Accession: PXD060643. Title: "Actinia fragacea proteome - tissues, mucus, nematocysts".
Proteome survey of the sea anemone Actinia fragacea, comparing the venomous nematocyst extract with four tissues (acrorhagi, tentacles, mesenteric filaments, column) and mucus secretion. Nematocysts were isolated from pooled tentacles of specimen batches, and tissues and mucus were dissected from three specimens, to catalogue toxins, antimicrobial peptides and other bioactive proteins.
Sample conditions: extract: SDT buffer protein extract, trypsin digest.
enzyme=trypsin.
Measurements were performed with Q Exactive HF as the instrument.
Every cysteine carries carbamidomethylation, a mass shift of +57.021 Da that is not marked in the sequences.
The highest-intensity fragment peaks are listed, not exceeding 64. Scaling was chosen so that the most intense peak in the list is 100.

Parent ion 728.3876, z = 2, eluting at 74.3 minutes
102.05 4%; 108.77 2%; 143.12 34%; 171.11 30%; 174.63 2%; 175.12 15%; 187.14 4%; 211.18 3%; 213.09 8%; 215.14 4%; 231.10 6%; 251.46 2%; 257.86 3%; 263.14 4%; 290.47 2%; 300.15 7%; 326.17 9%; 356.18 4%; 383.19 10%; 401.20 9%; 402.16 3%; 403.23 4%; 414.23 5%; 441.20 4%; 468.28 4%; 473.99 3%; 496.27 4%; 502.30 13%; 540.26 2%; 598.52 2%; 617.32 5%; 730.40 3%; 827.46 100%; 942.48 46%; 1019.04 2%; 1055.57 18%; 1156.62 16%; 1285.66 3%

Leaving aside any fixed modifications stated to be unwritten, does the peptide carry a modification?
No, none.

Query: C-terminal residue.
R (arginine).

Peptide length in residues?
Residue count: 13.

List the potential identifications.
* GLETLDPLDVLDR | 99%

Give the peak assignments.
102.05 Imm-E, 143.12 a2, 171.11 b2, 175.12 y1, 187.14 TL-CO internal, 213.09 DP internal, 215.14 TL internal, 231.10 ET internal, 300.15 b3, 326.17 LDP internal, 383.19 b4-H2O, 401.20 b4, 403.23 y3, 414.23 y7++, 441.20 DPLD internal, 496.27 b5-H2O, 502.30 y4, 617.32 y5, 730.40 y6, 827.46 y7, 942.48 y8, 1055.57 y9, 1156.62 y10, 1285.66 y11

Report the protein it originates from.
Uncharacterized protein LOC116291913 (LOC116291913, A0A6P8HGN3, Actinia tenebrosa), residues 235 to 247.